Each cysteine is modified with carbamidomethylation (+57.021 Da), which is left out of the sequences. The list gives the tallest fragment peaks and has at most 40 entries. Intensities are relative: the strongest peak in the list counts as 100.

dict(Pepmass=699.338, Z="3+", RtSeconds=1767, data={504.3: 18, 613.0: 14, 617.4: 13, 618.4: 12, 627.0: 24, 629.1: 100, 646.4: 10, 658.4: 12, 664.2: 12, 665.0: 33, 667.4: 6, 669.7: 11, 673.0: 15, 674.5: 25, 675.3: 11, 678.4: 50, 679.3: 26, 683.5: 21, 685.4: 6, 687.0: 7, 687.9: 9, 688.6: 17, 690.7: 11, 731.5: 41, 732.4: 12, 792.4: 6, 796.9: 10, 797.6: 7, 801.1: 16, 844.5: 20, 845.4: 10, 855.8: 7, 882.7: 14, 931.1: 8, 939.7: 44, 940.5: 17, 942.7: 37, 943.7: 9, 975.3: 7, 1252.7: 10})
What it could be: {"FANYWVHNGYININNEK": 0.99}
Elemental formula: C97H134N26O27
Calculated mass: 2094.9912 Da
Share of listed intensity explained: 40%
Bonds covered: 9 of 16
Precursor neutral mass: 2094.992 Da
Annotation: 504.3 (y4), 617.4 (y5), 627.0 (b10(2+) or y15(3+)), 658.4 (y11(2+)), 674.5 (b11-H2O(2+)), 683.5 (b11(2+)), 731.5 (y6), 732.4 (y6 M+1), 796.9 (b13(2+)), 801.1 (y13(2+)), 844.5 (y7), 845.4 (y7 M+1), 882.7 (y14(2+)), 939.7 (y15(2+)), 975.3 (y16(2+)), 1252.7 (b10)

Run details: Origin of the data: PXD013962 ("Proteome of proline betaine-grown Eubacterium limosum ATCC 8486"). The sample was taken from Eubacterium limosum. Experimental condition: strain: ATCC 8486; material: cells; medium: defined medium with 50 mM proline betaine; treatment: growth substrate proline betaine. Proteolysis: trypsin. Instrument for these spectra: Orbitrap Fusion. The fragment scans are low resolution (about ±0.5 m/z).